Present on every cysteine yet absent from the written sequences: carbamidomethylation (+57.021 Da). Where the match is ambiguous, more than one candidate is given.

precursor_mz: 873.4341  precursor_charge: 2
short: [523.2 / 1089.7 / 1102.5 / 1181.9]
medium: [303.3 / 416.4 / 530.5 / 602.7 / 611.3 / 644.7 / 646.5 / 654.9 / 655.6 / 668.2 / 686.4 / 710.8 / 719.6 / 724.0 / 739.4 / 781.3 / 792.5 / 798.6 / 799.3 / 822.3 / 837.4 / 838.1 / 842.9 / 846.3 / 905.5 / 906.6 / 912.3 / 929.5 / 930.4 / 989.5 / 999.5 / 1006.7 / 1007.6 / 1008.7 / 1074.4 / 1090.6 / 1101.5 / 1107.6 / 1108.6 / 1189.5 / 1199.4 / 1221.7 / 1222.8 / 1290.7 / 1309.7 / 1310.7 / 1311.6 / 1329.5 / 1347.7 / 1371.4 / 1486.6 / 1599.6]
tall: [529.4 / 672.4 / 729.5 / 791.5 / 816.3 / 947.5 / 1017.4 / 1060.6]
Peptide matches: {"GIQ[Deamidated]VGTEIMSGPEADIK": 0.95}
Backbone bonds with an ion: 12 of 16
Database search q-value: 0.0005
Protein: Large ribosomal subunit protein uL2 (rplB, P42919)
Residues: 109-125
Residues whose order the peaks leave open: G1-Q3, P12-A14
Interpreted peaks:
m/z 668.2: b7-H2O
m/z 672.4: y6
m/z 686.4: b7
m/z 724.0: y14 2+
m/z 729.5: y7
m/z 781.3: b8-H2O
m/z 799.3: b8
m/z 816.3: y8
m/z 912.3: b9-H2O
m/z 929.5: y9-H2O
m/z 930.4: b9
m/z 947.5: y9
m/z 989.5: a10
m/z 999.5: b10-H2O
m/z 1017.4: b10
m/z 1060.6: y10
m/z 1074.4: b11
m/z 1189.5: y11
m/z 1290.7: y12
m/z 1329.5: y13-H2O
m/z 1347.7: y13
m/z 1371.4: b14
m/z 1486.6: b15
m/z 1599.6: b16

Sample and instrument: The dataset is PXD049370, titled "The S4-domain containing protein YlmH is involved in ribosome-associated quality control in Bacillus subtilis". Sample from Bacillus subtilis subsp. subtilis str. 168. Sample conditions: strain: 168; material: cells; medium: LB; extract: anti-FLAG affinity pull-down, in-gel tryptic digest. Protease: trypsin. Mass spectrometer: Q Exactive Plus. Fragments were measured at unit resolution, so match them within 0.5 m/z.